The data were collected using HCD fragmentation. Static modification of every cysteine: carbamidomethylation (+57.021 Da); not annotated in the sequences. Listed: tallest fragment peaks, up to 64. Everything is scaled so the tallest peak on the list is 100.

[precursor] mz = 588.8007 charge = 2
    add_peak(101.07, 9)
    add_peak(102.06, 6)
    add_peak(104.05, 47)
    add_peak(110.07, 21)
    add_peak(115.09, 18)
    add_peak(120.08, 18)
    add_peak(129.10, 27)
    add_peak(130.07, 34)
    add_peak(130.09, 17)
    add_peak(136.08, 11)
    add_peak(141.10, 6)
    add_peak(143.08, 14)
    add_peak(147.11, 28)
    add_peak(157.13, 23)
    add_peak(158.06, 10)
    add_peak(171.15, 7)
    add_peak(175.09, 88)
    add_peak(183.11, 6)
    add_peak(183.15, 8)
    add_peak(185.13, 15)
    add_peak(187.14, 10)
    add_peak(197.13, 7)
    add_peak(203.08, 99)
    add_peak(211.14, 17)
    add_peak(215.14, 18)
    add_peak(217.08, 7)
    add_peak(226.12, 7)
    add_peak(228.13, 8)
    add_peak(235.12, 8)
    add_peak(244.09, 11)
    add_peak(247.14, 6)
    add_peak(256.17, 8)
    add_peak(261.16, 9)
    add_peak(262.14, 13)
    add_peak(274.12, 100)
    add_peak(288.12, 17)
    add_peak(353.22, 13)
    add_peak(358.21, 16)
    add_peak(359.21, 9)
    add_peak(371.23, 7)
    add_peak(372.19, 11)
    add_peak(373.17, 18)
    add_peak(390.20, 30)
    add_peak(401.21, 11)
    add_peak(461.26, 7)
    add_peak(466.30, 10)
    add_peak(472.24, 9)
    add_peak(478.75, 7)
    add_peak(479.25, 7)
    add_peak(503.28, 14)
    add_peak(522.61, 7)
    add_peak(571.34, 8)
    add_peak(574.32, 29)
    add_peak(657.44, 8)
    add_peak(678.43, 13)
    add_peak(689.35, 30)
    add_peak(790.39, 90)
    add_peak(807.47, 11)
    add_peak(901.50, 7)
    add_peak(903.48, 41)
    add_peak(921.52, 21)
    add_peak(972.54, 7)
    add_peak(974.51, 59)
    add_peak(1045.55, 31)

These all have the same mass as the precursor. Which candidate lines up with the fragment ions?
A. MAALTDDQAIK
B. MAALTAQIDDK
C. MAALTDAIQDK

C, peptide MAALTDAIQDK. Compare the matched b and y ions: 9 for A, 9 for B and 12 for C.

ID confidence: firm
Annotated peaks:
101.07: Q immonium
104.05: M immonium
115.09: int(AA-CO)
129.10: y1-H2O
130.09: y1-NH3
143.08: int(AA)
147.11: y1
157.13: int(AL-CO)
175.09: a2
185.13: int(AL)
187.14: int(LT-CO)
197.13: int(LT-H2O)
203.08: b2
215.14: int(LT)
217.08: int(TD)
244.09: int(QD)
256.17: int(AAL)
262.14: y2
274.12: b3
288.12: int(TDA)
372.19: y3-H2O
373.17: y3-NH3
390.20: y3
401.21: int(ALTD)
478.75: y9-H2O++
479.25: y9-H2O++ iso1
503.28: y4
574.32: y5
689.35: y6
790.39: y7
903.48: y8
974.51: y9
1045.55: y10